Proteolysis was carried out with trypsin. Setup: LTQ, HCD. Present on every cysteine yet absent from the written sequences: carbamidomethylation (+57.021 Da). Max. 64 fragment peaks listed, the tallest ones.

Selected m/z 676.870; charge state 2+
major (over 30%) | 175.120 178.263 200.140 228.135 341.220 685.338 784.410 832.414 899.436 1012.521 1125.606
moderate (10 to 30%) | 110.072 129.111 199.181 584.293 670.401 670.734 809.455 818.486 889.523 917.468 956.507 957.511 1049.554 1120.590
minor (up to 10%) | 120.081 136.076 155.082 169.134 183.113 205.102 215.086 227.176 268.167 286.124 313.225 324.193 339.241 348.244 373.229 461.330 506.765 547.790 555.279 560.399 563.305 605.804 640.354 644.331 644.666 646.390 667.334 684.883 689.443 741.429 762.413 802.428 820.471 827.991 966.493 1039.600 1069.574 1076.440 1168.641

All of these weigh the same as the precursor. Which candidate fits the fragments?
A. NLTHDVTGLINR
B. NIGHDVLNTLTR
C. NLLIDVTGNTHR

C, namely NLLIDVTGNTHR.

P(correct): 99%
Fragment matches: 110.07 -> H immonium | 175.12 -> y1 | 199.18 -> int LL-CO | 200.14 -> a2 | 227.18 -> int LL | 228.14 -> b2 | 313.23 -> a3 | 324.19 -> b3-NH3 | 341.22 -> b3 | 506.77 -> y9 2+ | 563.31 -> y10 2+ | 584.29 -> y5 | 667.33 -> y6-H2O | 685.34 -> y6 | 784.41 -> y7 | 899.44 -> y8 | 1012.52 -> y9 | 1125.61 -> y10